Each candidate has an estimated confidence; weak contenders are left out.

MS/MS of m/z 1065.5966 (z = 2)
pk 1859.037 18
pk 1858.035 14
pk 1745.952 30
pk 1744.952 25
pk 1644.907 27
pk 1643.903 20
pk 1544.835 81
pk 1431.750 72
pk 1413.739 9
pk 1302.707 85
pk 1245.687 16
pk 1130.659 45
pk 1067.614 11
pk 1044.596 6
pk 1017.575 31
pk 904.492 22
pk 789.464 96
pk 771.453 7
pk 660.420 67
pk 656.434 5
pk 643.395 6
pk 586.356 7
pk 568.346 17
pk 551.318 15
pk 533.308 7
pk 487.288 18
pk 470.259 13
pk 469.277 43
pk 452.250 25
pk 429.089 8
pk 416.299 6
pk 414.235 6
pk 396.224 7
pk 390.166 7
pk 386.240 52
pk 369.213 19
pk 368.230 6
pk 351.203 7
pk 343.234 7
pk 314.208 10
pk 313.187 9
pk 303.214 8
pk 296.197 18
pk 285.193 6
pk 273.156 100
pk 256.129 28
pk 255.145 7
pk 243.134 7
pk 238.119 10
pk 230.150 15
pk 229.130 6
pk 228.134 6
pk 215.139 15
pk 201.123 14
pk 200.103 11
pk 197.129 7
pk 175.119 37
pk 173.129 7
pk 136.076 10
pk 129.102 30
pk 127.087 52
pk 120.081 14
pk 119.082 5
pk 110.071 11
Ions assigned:
175.119,y1 +R
303.214,y2 +K
416.299,y3 +L
660.420,y5 +PF
789.464,y6 +E
904.492,y7 +D
1017.575,y8 +L
1130.659,y9 +I
1245.687,y10 +D
1302.707,y11 +G
1431.750,y12 +E
1544.835,y13 +L
1643.903,y14 +V
1744.952,y15 +T
1858.035,y16 +L
273.156,b2 +[Carbamyl]-TK
386.240,b3 +L
487.288,b4 +T
586.356,b5 +V
643.395,y5-NH3
771.453,y6-H2O
1413.739,y12-H2O
255.145,b2-H2O
256.129,b2-NH3
368.230,b3-H2O
369.213,b3-NH3
469.277,b4-H2O
470.259,b4-NH3
568.346,b5-H2O
173.129,TV-CO internal
197.129,LT-H2O internal
201.123,TV internal
215.139,LT internal
243.134,LE internal
296.197,LTV-H2O internal
314.208,LTV internal
343.234,KLT internal
120.081,immonium F
1644.907,y14 13C
1745.952,y15 13C
1859.037,y16 13C
First choice: [Carbamyl]-TKLTVLEGDILDEPFLKR [high, 99%]
Mods: carbamylation on the N-terminus
Formula: C96H160N24O30
Theoretical neutral mass: 2129.1732 Da
Precursor neutral mass: 2129.179 Da
Stretches of unproven order: T1-K2, P14-F15

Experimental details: Taxon: Homo sapiens. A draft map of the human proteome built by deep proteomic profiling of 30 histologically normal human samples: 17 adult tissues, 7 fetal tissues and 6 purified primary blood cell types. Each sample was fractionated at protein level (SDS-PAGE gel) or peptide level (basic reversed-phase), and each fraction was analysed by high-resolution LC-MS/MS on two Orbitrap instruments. The sample: clinical group: histologically normal; time: adult; material: adrenal gland; extract: SDS-PAGE gel protein fractionation; method: gel fractionation, LTQ Orbitrap Velos; fraction: 10. Cleaved with trypsin. The method of fragmentation was HCD.